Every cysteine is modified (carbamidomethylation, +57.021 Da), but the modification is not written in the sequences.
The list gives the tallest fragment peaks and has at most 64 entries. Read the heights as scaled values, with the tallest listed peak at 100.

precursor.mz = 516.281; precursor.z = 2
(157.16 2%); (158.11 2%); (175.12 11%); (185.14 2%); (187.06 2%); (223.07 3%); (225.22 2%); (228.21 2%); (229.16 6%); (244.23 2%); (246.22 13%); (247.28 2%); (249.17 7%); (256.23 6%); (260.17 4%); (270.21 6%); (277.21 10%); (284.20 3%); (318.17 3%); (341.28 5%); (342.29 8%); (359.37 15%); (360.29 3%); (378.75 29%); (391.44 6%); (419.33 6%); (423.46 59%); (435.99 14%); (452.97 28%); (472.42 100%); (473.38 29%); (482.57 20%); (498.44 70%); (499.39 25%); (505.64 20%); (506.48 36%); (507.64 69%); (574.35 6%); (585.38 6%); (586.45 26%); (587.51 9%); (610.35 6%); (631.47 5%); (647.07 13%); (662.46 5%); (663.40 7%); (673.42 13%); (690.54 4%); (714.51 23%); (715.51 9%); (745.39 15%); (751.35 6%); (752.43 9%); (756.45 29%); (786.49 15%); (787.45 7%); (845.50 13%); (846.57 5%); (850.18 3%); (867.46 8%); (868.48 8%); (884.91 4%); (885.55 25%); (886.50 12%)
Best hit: ADMQQVLVK [secure, 99%]
Molecular formula: C44H78N12O14S
Share of listed intensity explained: 40%
Bonds covered: 7 of 8
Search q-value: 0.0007
Measured neutral mass: 1030.547 Da
Assignments: 507.64 (parent-H2O++), 423.46 (y7++), 586.45 (y5), 885.55 (b8), 714.51 (y6), 786.49 (b7), 359.37 (y3), 845.50 (y7), 246.22 (y2), 673.42 (b6), 886.50 (b8 M+1), 587.51 (y5 M+1), 715.51 (y6 M+1), 868.48 (b8-NH3), 342.29 (y3-NH3), 867.46 (b8-H2O), 787.45 (b7 M+1), 229.16 (y2-NH3), 574.35 (b5), 846.57 (y7 M+1), 341.28 (y3-H2O), 360.29 (y3 M+1), 318.17 (b3), 187.06 (b2), 228.21 (y2-H2O)

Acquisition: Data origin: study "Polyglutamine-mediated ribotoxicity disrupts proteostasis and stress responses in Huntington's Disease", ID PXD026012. The study's record names Homo sapiens and Mus musculus. Conditions of this sample: method: CID, ion trap MS/MS peak list (MaxQuant). The protein sample was treated with trypsin for digestion. Expect fragment mass errors of up to 0.5 m/z.